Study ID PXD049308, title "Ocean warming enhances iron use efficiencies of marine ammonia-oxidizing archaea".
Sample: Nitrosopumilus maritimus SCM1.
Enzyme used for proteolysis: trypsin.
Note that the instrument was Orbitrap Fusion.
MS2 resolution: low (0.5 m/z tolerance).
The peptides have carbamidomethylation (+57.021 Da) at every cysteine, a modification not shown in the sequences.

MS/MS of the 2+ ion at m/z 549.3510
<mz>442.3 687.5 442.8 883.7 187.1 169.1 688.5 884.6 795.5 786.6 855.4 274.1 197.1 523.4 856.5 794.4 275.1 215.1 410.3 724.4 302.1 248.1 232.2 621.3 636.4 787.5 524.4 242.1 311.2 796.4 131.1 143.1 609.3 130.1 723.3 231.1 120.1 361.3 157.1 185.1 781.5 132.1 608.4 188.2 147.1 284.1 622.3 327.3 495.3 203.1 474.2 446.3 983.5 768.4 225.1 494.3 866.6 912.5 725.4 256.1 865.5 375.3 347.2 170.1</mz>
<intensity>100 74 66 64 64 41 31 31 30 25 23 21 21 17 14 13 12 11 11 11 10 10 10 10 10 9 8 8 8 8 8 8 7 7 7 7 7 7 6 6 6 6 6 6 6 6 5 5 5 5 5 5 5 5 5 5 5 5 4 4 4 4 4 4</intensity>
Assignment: TIPVGGVIITK
Estimated probability: 0.99
Chemical formula: C51H92N12O14
Monoisotopic mass: 1096.6856 Da
Precursor error: +1.7 ppm
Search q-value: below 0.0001
From protein: Signal recognition particle 54 kDa protein (srp54, A9A214)
Location: 237-247
Protein's organism: Nitrosopumilus maritimus
Residues the ladder does not order: T1-I2, G5-V7
Fragment ions:
m/z 130.1: y1-17
m/z 147.1: y1
m/z 187.1: a2
m/z 197.1: b2-18
m/z 215.1: b2
m/z 231.1: y2-17
m/z 248.1: y2
m/z 284.1: a3
m/z 361.3: y3
m/z 442.3: y9^2+
m/z 474.2: y4
m/z 687.5: y7
m/z 688.5: y7 isotope
m/z 768.4: y8-18
m/z 786.6: y8
m/z 787.5: y8 isotope
m/z 865.5: y9-18
m/z 866.6: y9-17
m/z 883.7: y9
m/z 884.6: y9 isotope